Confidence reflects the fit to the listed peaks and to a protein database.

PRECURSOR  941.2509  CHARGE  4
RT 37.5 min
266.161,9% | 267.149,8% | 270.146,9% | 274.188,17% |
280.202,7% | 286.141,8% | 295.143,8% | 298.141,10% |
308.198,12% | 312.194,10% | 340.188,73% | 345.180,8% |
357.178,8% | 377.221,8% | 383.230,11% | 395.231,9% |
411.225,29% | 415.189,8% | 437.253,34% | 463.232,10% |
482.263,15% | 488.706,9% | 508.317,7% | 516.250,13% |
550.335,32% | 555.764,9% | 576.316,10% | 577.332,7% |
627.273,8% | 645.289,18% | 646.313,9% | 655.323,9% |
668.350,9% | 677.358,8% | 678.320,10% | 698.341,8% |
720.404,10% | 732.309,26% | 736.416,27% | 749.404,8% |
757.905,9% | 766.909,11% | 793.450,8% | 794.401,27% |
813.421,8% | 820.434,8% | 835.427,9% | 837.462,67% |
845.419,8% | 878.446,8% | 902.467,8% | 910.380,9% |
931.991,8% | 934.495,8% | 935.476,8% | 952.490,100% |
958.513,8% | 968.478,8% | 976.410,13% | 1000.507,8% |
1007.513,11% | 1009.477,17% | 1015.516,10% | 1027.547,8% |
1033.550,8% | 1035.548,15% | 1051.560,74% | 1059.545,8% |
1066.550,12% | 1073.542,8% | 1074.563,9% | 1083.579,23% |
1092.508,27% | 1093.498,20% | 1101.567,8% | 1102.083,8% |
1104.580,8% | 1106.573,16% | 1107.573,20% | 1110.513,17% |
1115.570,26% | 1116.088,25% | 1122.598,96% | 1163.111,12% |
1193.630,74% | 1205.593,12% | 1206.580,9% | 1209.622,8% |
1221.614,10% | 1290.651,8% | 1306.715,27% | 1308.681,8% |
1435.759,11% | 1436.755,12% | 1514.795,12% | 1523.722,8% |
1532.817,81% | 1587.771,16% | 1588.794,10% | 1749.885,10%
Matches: {"GTNDKESPM(ox)PAIHKPPISLSLPELAAVDTWLYVR": "confident, 99%"}
Mods: oxidation on M9
Molecular formula: C170H269N43O51S
Calculated monoisotopic mass: 3760.9498 Da
Matched intensity: 63%
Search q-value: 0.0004
Protein: Putative dihem cytochrome c (NITMOv2_3642, A0A0K2GGR8)
Position in protein: 249-282
Organism: Nitrospira moscoviensis
Precursor neutral mass: 3760.974 Da
Residues the ladder does not order: G1-E6, P10-L19, S20-L21, V33-R34
Fragment matches: 266.161 = internal HK, 274.188 = y2, 286.141 = internal AVD, 308.198 = internal PPI, 340.188 = internal LPE, 345.180 = internal KES, 357.178 = internal AAVD, 395.231 = internal PPIS, 411.225 = internal PELA, 415.189 = b8++, 437.253 = y3, 463.232 = internal WLY, 482.263 = internal PELAA, 488.706 = b9++, 508.317 = internal PPISL, 516.250 = internal DTWL, 550.335 = y4, 627.273 = b6-H2O, 645.289 = b6, 677.358 = b19+++, 732.309 = b7, 736.416 = y5, 757.905 = y13-H2O++, 766.909 = y13++, 820.434 = y6-NH3, 837.462 = y6, 935.476 = y7-NH3, 952.490 = y7, 958.513 = y17-NH3++, 976.410 = b9, 1015.516 = b19++, 1033.550 = y8-H2O, 1051.560 = y8, 1104.580 = y9-H2O, 1106.573 = b21-H2O++, 1115.570 = b21++, 1122.598 = y9, 1193.630 = y10, 1306.715 = y11, 1435.759 = y12, 1436.755 = y12 isotope, 1514.795 = y13-H2O, 1532.817 = y13

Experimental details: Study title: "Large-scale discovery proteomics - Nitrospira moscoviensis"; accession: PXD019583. The sample is from Nitrospira moscoviensis. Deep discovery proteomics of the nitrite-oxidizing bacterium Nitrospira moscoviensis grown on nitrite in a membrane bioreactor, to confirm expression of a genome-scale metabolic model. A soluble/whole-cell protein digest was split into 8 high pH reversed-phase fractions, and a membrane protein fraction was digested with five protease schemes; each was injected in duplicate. The sample: strain: M-1; genome: NZ_CP011801.1; material: cells; medium: NOB mineral salts medium with nitrite; setting: membrane bioreactor, steady state; extract: membrane protein fraction (DDM solubilised). The peptides result from digestion with trypsin. Acquisition instrument: Q Exactive.